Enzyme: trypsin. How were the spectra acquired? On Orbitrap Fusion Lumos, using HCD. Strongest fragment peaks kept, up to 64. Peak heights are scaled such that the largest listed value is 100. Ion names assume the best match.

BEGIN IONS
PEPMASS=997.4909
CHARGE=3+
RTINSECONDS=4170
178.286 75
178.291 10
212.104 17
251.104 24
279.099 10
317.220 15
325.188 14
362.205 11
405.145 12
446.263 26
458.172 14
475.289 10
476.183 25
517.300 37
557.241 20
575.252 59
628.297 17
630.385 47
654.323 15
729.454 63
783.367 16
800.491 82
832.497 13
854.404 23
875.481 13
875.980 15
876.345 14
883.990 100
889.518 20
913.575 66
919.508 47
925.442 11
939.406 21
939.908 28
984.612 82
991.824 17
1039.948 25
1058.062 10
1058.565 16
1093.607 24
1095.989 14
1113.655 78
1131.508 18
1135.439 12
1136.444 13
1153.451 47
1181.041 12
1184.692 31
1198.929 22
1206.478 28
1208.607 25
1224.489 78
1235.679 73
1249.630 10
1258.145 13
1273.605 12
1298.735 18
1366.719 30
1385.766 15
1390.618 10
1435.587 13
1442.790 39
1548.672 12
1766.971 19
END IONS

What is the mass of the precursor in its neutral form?
The m/z less the proton mass (1.00728), all multiplied by 3, is 2989.451 Da.

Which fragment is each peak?
212.104	PN internal
317.220	y3
325.188	PNL internal
405.145	b4
446.263	y4
458.172	b5-H2O
476.183	b5
517.300	y5
557.241	b6-H2O
575.252	b6
630.385	y6
729.454	y7
800.491	y8
875.481	y18-NH3(2+)
875.980	y18-NH3(2+) 13C
876.345	b9
883.990	y18(2+)
913.575	y9
919.508	y19(2+)
984.612	y10
1058.062	y22(2+)
1058.565	y22(2+) 13C
1113.655	y11
1135.439	b12-H2O
1136.444	b12-H2O 13C
1153.451	b12
1184.692	y12
1206.478	b13-H2O
1208.607	y25(2+)
1224.489	b13
1249.630	y26-NH3(2+)
1258.145	y26(2+)
1298.735	y13
1385.766	y14
1435.587	b15
1442.790	y15
1548.672	b16
1766.971	y18

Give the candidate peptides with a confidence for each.
  GMN[Deamidated]TAVGDEGGYAPNLGSNAEALAVIAEAVK, 95%

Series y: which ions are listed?
y3, y4, y5, y6, y7, y8, y9, y10, y11, y12, y13, y14, y15, y18, y19, y22, y25 and y26.

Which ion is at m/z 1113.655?
The identity of the m/z 1113.655 peak is y11: the last 11 residues (EALAVIAEAVK), charge 1+.

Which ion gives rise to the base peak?
The m/z 883.990 peak is y18(2+), meaning the last 18 residues (PNLGSNAEALAVIAEAVK), charge 2+.

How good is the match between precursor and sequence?
The error is +5.7 ppm, given a calculated m/z of 997.4852.